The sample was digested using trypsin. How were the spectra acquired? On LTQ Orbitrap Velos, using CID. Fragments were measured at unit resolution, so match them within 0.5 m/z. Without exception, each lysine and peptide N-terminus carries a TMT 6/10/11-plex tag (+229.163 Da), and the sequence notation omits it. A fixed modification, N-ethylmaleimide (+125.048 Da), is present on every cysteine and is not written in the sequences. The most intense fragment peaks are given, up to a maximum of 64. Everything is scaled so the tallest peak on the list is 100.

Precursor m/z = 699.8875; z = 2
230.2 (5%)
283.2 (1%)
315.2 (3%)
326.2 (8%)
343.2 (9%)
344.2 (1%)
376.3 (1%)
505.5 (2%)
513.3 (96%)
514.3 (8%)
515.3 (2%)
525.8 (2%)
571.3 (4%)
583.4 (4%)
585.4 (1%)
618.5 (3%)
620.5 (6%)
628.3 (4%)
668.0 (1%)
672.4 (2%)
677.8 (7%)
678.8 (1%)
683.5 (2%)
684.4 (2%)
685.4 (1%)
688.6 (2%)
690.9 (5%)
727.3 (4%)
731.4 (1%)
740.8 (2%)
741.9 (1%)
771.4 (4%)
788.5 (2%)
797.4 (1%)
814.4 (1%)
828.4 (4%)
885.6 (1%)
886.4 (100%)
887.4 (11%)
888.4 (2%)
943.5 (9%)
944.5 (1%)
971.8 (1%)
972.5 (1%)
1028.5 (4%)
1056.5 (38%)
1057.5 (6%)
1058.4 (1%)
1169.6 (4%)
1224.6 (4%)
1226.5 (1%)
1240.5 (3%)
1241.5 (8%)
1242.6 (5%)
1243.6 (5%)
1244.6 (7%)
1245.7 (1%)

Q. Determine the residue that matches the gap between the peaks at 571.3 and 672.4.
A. The peaks are 101.1 apart, matching threonine (T) with residue mass 101.0.

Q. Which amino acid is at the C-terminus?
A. R (arginine).

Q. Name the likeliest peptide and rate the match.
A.
  ICTVDGIPAR (prob. 0.99)

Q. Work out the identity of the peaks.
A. a(1)+ = 315.2, y(3)-NH3+ = 326.2, b(1)+ or y(3)+ = 343.2, y(5)+ = 513.3, y(5)+ isotope = 514.3, b(2)+ = 571.3, y(6)+ = 628.3, b(3)+ = 672.4, p-H2O++ = 690.9, y(7)+ = 727.3, b(4)+ = 771.4, y(8)+ = 828.4, b(5)+ = 886.4, b(5)+ isotope = 887.4, b(6)+ = 943.5, b(6)+ isotope = 944.5, a(7)+ = 1028.5, y(9)+ = 1056.5, y(9)+ isotope = 1057.5, b(9)+ = 1224.6